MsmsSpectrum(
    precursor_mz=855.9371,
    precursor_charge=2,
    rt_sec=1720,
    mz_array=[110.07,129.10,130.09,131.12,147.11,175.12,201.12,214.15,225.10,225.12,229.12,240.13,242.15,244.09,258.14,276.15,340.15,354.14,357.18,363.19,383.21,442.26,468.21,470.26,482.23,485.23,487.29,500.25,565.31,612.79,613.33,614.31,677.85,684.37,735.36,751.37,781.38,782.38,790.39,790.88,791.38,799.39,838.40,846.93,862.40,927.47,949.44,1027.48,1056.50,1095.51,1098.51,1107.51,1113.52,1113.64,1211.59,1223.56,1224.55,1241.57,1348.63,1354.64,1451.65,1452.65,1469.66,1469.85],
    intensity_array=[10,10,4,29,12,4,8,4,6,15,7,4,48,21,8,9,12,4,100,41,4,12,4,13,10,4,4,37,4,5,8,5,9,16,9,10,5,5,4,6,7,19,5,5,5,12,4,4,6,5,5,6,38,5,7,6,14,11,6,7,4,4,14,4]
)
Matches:
1) LQDLQGEKDALHSEK	high
Monoisotopic mass: 1709.8584 Da; Precursor mass error: +0.7 ppm; Share of listed intensity explained: 67%; Backbone bonds with an ion: 10 of 14; Species: Homo sapiens; Precursor neutral mass: 1709.860 Da; Stretches of unproven order: L1-Q2, Q5-K8
Explained peaks:
110.07,Imm-H
129.10,y(1)-18
130.09,y(1)-17
147.11,y(1)
201.12,int(DL-28)
214.15,a(2)
225.10,int(HS)
225.12,b(2)-17
229.12,int(DL)
242.15,b(2)
244.09,int(QD)
258.14,y(2)-18
276.15,y(2)
340.15,b(3)-17
354.14,int(HSE)
357.18,b(3)
363.19,y(3)
442.26,a(4)
470.26,b(4)
482.23,y(4)-18
485.23,int(QDLQ)
500.25,y(4)
612.79,y(11)-17^2+
613.33,y(5)
677.85,y(12)^2+
684.37,y(6)
735.36,y(13)^2+
781.38,y(7)-18
790.39,y(14)-18^2+
790.88,y(14)-17^2+
791.38,y(14)-17^2+ isotope
799.39,y(7)
846.93,precursor-18^2+

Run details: Organism: Homo sapiens. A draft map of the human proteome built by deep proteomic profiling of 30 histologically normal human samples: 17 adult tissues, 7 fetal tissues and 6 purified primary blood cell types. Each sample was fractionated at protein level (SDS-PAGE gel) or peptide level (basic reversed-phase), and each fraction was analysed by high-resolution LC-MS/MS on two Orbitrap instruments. The enzyme used for digestion was trypsin. Precursor fragmentation: HCD.